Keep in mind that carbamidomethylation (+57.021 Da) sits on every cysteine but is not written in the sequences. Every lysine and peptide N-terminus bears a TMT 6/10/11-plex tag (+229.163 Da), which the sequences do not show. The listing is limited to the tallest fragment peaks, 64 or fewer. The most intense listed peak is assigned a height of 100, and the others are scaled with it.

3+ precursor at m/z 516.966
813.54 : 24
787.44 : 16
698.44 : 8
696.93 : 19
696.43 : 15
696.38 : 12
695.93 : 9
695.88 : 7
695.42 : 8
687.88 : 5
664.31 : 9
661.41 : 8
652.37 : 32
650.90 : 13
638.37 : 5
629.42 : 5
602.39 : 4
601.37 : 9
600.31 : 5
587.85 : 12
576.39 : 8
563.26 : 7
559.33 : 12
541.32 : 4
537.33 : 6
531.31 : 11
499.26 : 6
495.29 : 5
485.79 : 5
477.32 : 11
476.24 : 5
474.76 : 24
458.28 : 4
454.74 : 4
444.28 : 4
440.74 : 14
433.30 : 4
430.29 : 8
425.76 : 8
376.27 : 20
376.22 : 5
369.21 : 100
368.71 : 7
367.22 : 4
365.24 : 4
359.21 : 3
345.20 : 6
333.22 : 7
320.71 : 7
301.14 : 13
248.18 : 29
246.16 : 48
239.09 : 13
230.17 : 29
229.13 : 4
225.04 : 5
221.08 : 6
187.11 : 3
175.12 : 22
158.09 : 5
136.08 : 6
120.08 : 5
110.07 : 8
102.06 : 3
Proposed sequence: MDKDLLEAR (99%)
Modifications: only the fixed ones
Formula: C61[13C]8H119N15[15N]2O20S
Explained intensity: 29%
Bond coverage: 6 of 8
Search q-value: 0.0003
Neutral mass: 1547.876 Da
Peaks accounted for:
175.12: y_1
246.16: y_2
601.37: y_5
537.33: y_7^2+
476.24: b_2
474.76: b_4^2+
531.31: b_5^2+
587.85: b_6^2+
652.37: b_7^2+
158.09: y_1-17
229.13: y_2-17
102.06: E immonium
230.17: cleaved tag

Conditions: The sample was obtained from Oceanidesulfovibrio marinus. Sample conditions: run type: fraction series; strain: CS1; material: cells. Enzyme used for proteolysis: trypsin. Fragmentation: HCD; instrument: Q Exactive Plus.